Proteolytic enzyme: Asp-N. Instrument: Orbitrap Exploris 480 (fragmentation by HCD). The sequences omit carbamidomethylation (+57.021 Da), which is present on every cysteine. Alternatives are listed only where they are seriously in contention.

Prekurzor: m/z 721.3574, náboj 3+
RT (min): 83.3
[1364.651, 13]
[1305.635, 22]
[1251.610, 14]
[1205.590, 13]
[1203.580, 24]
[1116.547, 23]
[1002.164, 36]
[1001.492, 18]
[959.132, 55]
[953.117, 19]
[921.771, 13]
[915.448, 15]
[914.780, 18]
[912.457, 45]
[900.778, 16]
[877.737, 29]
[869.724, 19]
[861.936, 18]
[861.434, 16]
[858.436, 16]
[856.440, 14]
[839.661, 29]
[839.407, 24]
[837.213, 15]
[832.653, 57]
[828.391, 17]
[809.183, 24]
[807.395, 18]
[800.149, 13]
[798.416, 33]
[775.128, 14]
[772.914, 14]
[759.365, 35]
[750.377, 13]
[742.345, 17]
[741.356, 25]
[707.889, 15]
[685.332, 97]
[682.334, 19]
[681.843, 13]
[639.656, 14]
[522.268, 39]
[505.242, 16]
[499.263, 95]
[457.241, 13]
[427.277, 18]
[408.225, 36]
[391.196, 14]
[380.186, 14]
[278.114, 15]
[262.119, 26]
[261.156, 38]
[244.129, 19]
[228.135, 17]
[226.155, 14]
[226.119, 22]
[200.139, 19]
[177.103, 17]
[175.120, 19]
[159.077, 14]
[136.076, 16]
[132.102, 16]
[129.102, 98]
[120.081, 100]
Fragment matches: 261.156 -> y2 +NK; 408.225 -> y3 +F; 522.268 -> y4 +N; 685.332 -> y5 +Y; 798.416 -> y6 +I; 912.457 -> y7 +N; 1116.547 -> y9 +GF; 1203.580 -> y10 +S; 244.129 -> b2 +DK; 759.365 -> b7; 380.186 -> b7^2; 858.436 -> b8 +V; 1364.651 -> b13; 129.102 -> y1-H2O; 391.196 -> y3-NH3; 505.242 -> y4-NH3; 226.119 -> b2-H2O; 741.356 -> b7-H2O; 742.345 -> b7-NH3; 120.081 -> imm(F); 136.076 -> imm(Y)
Call: DKINSNSVTSGFNIYNFNK, 99%
Chemical formula: C95H144N26O32 | Monoisotopic mass: 2161.0440 Da | Explained intensity: 45% | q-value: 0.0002 | Stretches of unproven order: D1-K2, I3-S7, G11-F12, N18-K19